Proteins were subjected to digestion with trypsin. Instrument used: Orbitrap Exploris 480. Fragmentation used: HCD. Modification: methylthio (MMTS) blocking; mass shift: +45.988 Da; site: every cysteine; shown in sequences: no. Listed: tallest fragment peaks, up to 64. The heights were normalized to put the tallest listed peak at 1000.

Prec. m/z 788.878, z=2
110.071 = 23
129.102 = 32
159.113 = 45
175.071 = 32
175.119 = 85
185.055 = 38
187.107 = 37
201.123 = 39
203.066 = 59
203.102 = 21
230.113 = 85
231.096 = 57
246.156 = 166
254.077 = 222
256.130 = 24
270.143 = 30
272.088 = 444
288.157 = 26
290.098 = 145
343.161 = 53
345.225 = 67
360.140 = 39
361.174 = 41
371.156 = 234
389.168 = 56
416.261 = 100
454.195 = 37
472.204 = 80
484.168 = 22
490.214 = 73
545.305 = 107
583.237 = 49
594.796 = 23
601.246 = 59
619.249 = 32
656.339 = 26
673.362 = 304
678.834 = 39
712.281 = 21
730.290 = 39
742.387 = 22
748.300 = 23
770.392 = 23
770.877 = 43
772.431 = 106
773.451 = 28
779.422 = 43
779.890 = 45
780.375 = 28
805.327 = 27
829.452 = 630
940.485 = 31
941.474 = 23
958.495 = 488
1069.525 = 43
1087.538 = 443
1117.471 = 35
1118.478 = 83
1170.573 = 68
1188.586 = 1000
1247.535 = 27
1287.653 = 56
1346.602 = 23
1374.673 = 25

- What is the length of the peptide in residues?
  A total of 15 residues.

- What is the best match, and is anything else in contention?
  DSSVTEEGVQEAVAR
ID confidence: near certain

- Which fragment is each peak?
  internal-SV-28 at 159.11 | a(2) at 175.07 | y(1) at 175.12 | b(2)-18 at 185.06 | internal-SV at 187.11 | internal-VT at 201.12 | b(2) at 203.07 | internal-TE-28 at 203.10 | internal-TE at 231.10 | y(2) at 246.16 | internal-SVT-18 at 270.14 | b(3)-18 at 272.09 | internal-SVT at 288.16 | b(3) at 290.10 | y(3) at 345.23 | internal-TEE at 360.14 | a(4) at 361.17 | b(4)-18 at 371.16 | b(4) at 389.17 | y(4) at 416.26 | b(5)-18 at 472.20 | b(5) at 490.21 | y(5) at 545.31 | y(11)^2 at 594.80 | b(6)-18 at 601.25 | y(6)-17 at 656.34 | y(6) at 673.36 | y(13)-18^2 at 678.83 | b(7)-18 at 730.29 | b(7) at 748.30 | y(7) at 772.43 | b(8) at 805.33 | y(8) at 829.45 | y(9)-18 at 940.49 | y(9)-17 at 941.47 | y(9) at 958.50 | y(10)-18 at 1069.53 | y(10) at 1087.54 | y(11)-18 at 1170.57 | y(11) at 1188.59 | y(12) at 1287.65 | y(13) at 1374.67

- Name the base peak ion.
  Ion y(11) is the peak at m/z 1188.586: the last 11 residues (TEEGVQEAVAR), charge 1+.

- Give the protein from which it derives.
  Malonyl-CoA-acyl carrier protein transacylase (Mcat, D3ZPF2), residues 39 to 53.

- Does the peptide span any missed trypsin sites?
  Count: 0.